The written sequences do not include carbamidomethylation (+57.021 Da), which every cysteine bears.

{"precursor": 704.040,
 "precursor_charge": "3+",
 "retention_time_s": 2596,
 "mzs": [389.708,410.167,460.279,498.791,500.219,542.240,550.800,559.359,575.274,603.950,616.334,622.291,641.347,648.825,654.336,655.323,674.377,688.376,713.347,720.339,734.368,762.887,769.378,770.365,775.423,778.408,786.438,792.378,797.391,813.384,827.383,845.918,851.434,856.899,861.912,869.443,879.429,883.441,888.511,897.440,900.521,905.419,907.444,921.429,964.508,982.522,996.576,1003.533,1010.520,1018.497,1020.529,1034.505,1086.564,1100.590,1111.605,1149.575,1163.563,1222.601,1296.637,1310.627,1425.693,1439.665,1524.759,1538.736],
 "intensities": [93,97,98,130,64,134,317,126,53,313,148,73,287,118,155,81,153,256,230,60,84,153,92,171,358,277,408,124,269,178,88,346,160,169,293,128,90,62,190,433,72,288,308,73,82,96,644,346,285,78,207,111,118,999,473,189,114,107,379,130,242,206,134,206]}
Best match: KFETLS[+27.9949]YLPDLTDVELAK (prob. 20%); else KFET[+27.9949]LSYLPDLTDVELAK (prob. 10%); else K[+27.9949]FETLSYLPDLTDVELAK (prob. 5%); else other (prob. 65%)
Neutral mass: 2109.098 Da
Annotated peaks (top candidate): y4 (460.279) | y10 2+ (550.800) | y6 (674.377) | b6 (734.368) | y7 (775.423) | a7 (869.443) | b7-H2O (879.429) | y8 (888.511) | b7 (897.440) | y9 (1003.533) | b8 (1010.520) | y10 (1100.590) | b10 (1222.601)

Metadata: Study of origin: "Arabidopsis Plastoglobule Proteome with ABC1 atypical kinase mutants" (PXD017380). The sample analysed here came from Arabidopsis thaliana. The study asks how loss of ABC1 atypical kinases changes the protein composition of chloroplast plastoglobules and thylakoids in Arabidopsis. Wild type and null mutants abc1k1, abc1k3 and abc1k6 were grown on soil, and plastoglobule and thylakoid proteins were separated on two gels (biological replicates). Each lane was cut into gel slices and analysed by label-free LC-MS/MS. Conditions of this sample: strain: Col-0; time: 2.5 weeks growth; medium: soil, 16 hour photoperiod. The sample was digested using trypsin. Instrument = Q Exactive.